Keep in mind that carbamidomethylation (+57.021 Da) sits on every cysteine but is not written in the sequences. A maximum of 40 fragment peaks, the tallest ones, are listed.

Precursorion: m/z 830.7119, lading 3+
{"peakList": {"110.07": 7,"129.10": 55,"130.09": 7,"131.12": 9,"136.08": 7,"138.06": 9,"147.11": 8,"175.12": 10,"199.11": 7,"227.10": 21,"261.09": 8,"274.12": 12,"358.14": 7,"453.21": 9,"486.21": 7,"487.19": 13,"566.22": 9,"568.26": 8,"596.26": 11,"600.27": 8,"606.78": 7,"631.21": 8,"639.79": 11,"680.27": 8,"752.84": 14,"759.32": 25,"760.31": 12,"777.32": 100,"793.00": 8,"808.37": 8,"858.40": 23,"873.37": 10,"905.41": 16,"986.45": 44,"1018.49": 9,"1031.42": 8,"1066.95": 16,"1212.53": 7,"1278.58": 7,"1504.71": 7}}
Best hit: LCANHYVQPEMELKPNCGSDK [99%]
Mods: only the fixed ones
Monoisotopic mass: 2489.1138 Da
Mass error: +0.0 ppm
Share of listed intensity explained: 81%
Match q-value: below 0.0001
Stretches of unproven order: L1-C2, A3-H5, P9-E10, M11-E12, C17-D20
Fragment ions: y1 = 147.11, y5 = 566.22, y6 = 680.27, y7 = 777.32, y8 = 905.41, y8++ = 453.21, y9 = 1018.49, y11 = 1278.58, y11++ = 639.79, y13++ = 752.84, b2 = 274.12, b5 = 596.26, b6 = 759.32, b7 = 858.40, b8 = 986.45, b10++ = 606.78, y1-H2O = 129.10, y1-NH3 = 130.09, a5 = 568.26, internal PE-CO = 199.11, internal PE = 227.10, internal EM = 261.09, internal PEM = 358.14, internal ANHY = 486.21, internal PEME = 487.19, internal PEMEL = 600.27, H immonium = 110.07, Y immonium = 136.08

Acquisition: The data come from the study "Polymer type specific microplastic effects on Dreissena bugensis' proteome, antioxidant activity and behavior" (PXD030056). The sample comes from Dreissena rostriformis bugensis. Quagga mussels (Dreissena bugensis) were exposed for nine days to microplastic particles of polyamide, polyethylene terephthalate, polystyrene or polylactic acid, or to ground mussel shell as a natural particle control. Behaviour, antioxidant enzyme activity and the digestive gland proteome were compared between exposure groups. Sample conditions: material: digestive gland. Proteolytic enzyme: trypsin. Data were collected on Q Exactive HF-X.